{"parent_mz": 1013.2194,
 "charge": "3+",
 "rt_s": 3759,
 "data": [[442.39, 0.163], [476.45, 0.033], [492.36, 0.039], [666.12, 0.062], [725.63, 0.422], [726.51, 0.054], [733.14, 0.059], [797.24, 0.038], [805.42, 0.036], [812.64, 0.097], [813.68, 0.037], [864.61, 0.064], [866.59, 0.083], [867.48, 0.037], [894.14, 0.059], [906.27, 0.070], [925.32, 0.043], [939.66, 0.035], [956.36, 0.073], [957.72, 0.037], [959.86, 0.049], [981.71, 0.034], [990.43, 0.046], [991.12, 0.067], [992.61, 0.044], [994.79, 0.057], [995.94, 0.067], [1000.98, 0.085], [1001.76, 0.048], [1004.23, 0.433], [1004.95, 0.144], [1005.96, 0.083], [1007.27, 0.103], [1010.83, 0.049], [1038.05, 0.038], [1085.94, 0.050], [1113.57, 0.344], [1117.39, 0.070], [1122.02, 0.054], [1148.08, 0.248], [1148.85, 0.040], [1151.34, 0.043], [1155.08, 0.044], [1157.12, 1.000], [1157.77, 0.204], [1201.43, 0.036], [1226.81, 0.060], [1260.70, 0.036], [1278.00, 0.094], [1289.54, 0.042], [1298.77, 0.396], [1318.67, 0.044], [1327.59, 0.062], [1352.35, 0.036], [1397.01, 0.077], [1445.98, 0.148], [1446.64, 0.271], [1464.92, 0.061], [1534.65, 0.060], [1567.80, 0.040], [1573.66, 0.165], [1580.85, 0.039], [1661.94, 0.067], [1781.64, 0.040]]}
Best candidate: ILTGGSVLESAGNFVQPTIVEISPDAPVVK
Match confidence: probable
Modified residues: none | Elemental formula: C137H225N33O44 | Error: -0.6 ppm | Share of listed intensity explained: 58% | Backbone bonds with an ion: 9 of 29 | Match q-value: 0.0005 | Observed mass: 3036.636 Da
Fragment matches: 442.39 y4 or b5, 725.63 y7, 726.51 y7 iso1, 733.14 y14^2, 797.24 y15^2, 812.64 y8, 813.68 y8 iso1, 939.66 b10-18, 957.72 b10, 992.61 b20^2, 1007.27 precursor-18^3, 1010.83 b11-18, 1113.57 b22^2, 1148.08 b23-18^2, 1157.12 b23^2, 1298.77 b26^2 or y25^2, 1327.59 y26^2, 1397.01 b28^2, 1445.98 b15, 1446.64 b29^2, 1464.92 y14, 1573.66 b16

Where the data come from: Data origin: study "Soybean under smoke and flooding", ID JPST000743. The protease here was trypsin. Acquired on LTQ Orbitrap. The fragment scans are low resolution (about ±0.5 m/z).